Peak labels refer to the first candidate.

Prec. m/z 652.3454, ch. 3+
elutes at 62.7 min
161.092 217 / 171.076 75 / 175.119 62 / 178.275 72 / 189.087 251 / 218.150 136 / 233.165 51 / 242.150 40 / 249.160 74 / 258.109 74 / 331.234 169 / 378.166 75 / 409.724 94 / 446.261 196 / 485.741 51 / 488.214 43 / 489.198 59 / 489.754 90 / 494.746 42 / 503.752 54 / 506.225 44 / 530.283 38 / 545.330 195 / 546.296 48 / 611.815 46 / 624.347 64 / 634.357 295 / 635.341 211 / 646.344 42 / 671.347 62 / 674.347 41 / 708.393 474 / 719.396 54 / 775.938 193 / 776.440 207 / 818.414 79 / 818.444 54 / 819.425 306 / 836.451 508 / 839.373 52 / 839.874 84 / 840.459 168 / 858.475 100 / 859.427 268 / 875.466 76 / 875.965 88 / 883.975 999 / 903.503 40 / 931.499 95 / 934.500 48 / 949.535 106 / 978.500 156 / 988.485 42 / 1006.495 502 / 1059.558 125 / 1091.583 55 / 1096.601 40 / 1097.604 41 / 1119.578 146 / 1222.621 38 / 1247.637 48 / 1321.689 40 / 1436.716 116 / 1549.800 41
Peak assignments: 218.150 = y2+ +AK, 331.234 = y3+ +L, 446.261 = y4+ +D, 545.330 = y5+ +V, 708.393 = y6+ +Y, 836.451 = y7+ +Q, 949.535 = y8+ +I, 1096.601 = y9+ +F, 719.396 = y12++ +RGQ, 775.938 = y13++ +L, 840.459 = y14++ +E, 883.975 = y15++ +S, 934.500 = y16++ +T, 189.087 = b2+ +ST, 674.347 = b6+, 859.427 = b8+ +GQ, 1006.495 = b9+ +F, 503.752 = b9++, 1119.578 = b10+ +I, 1247.637 = b11+ +Q, 818.444 = y7-H2O+, 819.425 = y7-NH3+, 409.724 = y7-H2O++, 875.466 = y15-NH3++, 171.076 = b2-H2O+, 258.109 = b3-H2O+, 988.485 = b9-H2O+, 494.746 = b9-H2O++, 161.092 = a2+, 978.500 = a9+, 1091.583 = a10+, 646.344 = parent-H2O+++, 242.150 = internal IQ, 378.166 = internal YVD, 506.225 = internal QYVD, 776.440 = y13++ 13C, 875.965 = y15-NH3++ 13C, 1097.604 = y9+ 13C
ID: STSELRGQFIQYVDLAK
Reliability: confident, 99%
Runners-up: none
Formula: C87H139N23O28 | Precursor mass error: -0.8 ppm | Intensity explained: 75% | Backbone bonds with an ion: 14 of 16 | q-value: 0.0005 | Source protein: Mitochondrial morphogenesis protein SLD7 (SLD7, Q08457) | Residues whose order the peaks leave open: G7-Q8, A16-K17

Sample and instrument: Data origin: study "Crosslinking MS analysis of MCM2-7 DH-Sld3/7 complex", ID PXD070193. Sample species: Saccharomyces cerevisiae. Experimental condition: run type: fraction series; material: purified MCM2-7 double hexamer-Sld3/Sld7 protein complex; treatment: BS3 crosslinking; dose: 5 mM BS3; extract: tryptic peptides, size exclusion enriched crosslinked peptides; fraction: SEC fraction 9. Protease for the digest: trypsin. The mass spectrometer was Orbitrap Fusion Lumos.